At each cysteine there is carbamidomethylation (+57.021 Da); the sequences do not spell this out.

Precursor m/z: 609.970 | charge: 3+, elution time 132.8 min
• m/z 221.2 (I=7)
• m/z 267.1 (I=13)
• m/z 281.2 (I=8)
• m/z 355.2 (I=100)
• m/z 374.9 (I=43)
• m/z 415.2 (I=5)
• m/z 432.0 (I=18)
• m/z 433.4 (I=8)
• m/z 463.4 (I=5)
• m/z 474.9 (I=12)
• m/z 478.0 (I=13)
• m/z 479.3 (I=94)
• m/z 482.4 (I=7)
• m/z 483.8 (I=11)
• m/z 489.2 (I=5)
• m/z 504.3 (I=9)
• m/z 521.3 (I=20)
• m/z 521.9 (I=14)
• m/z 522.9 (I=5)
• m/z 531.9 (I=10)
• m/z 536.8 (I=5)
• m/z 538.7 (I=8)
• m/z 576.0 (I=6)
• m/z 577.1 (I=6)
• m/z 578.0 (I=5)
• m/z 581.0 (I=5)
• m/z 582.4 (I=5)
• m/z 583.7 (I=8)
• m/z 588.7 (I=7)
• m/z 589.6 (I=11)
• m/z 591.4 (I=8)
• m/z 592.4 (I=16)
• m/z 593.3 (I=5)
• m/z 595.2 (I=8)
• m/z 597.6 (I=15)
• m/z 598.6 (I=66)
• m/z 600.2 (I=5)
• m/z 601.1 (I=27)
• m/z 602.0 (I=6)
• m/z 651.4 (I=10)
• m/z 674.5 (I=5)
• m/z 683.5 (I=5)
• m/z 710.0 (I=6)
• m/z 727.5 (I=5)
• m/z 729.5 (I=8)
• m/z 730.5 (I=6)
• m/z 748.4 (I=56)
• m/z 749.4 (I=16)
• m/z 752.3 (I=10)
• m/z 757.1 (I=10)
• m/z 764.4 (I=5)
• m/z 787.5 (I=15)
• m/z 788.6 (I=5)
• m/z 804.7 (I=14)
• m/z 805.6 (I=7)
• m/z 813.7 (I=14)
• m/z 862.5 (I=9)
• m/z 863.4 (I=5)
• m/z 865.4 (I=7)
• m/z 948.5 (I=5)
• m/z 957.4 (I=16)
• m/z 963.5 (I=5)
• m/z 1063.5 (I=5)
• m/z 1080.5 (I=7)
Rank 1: TTIFCELTNPFGNSVK [0.99]
PTMs: only the fixed ones
Explained intensity: 34%
Bond coverage: 9 of 15
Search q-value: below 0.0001
Order not fixed by the main ion series: C5-E6, G12-K16
What each peak is: y7 2+ (374.9) | y8 2+ (432.0) | b4 (463.4) | b8-H2O 2+ (474.9) | y9 2+ (482.4) | b8 2+ (483.8) | y5 (504.3) | b9-H2O 2+ (531.9) | y10 2+ (538.7) | b10 2+ (589.6) | a5 or y11-NH3 2+ (595.2) | y6 (651.4) | y12 2+ (683.5) | y7 (748.4) | y7 isotope (749.4) | b6 (752.3) | y13 2+ (757.1) | y14 2+ (813.7) | y8 (862.5) | y8 isotope (863.4) | b7 (865.4) | b8-H2O (948.5) | y9 (963.5) | b9 (1080.5)

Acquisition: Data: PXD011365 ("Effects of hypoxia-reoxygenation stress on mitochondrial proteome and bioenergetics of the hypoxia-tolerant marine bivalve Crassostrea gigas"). Taxon: Magallana gigas. Conditions of this sample: material: gill mitochondria; extract: phosphoprotein-enriched mitochondrial proteins. Peptides were generated by digestion with trypsin. Ions fragmented via CID. Expect fragment mass errors of up to 0.5 m/z.